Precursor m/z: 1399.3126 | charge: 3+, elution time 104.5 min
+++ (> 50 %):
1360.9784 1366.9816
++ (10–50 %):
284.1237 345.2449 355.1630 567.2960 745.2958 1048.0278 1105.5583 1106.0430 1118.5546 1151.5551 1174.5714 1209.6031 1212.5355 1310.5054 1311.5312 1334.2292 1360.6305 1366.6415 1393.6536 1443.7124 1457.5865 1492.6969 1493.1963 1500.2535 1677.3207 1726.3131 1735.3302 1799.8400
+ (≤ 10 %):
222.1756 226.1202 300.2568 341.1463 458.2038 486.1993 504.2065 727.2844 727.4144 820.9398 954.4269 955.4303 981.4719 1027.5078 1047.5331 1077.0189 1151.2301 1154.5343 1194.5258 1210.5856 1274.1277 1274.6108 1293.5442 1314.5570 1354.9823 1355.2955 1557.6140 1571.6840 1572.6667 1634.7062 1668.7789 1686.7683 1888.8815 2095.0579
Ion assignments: y20²⁺ (1154.5343), y26²⁺ (1492.6969), y30²⁺ (1726.3131), b7 (745.2958), b11 (1212.5355), y18-H3PO4²⁺ (1027.5078), y20-H3PO4²⁺ (1105.5583), y22-H3PO4²⁺ (1209.6031), y23-H3PO4²⁺ (1274.1277), y26-H3PO4²⁺ (1443.7124), y27-H3PO4²⁺ (1500.2535), y29-H2O²⁺ (1668.7789), y30-H3PO4²⁺ (1677.3207), b4-H2O (355.1630), b7-H2O (727.2844), b11-H2O (1194.5258), precursor-H3PO4³⁺ (1366.6415), precursor-H3PO4³⁺ isotope (1366.9816), y26²⁺ isotope (1493.1963)
Interpretation: EAATQEDPEQLPELEAHGVS(ph)ESEGEERPVAEEEILLR
Confidence in the match: low, 50%
Alternatives: EAATQEDPEQLPELEAHGVSES(ph)EGEERPVAEEEILLR [low, 40%]
The site of the modification is ambiguous.
Source protein: U3 small nucleolar RNA-associated protein 14 homolog A (UTP14A, Q9BVJ6); Position in protein: 386-422; Neutral mass: 4194.916 Da

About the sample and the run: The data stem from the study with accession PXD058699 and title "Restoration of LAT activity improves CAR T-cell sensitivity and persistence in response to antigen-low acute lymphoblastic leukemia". Sample from Homo sapiens. Experimental condition: strain: Jurkat (CD22BBz CAR clone) co-incubated with NALM6; material: cells; time: 15 min co-incubation; extract: phosphopeptides (TiO2 and Fe-NTA enrichment); fraction: high pH fraction 5. The peptides result from digestion with trypsin. Peptides were fragmented with HCD and the spectra were recorded on Q Exactive HF-X.